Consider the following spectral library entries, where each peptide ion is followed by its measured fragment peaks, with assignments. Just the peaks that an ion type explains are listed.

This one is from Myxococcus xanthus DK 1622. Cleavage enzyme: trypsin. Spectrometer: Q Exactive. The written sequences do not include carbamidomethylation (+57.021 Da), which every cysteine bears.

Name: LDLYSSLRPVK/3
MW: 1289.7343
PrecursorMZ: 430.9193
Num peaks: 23
129.102 15 y1-H2O
130.087 14 y1-NH3
136.076 100 Imm-Y
147.112 16 y1
201.124 65 a2
223.108 9 int. YS-CO
229.118 35 b2
229.154 3 y2-NH3
249.160 27 int. LY-CO
251.103 5 int. YS
277.156 7 int. LY
343.235 7 y3
393.745 9 y7^2+
444.254 3 int. SSLR
475.278 20 y8^2+
499.341 4 y4
531.818 9 y9^2+
589.326 6 y10^2+
612.412 6 y5
699.451 21 y6
769.458 3 y7-NH3
786.484 62 y7
949.547 20 y8
Confidence: near certain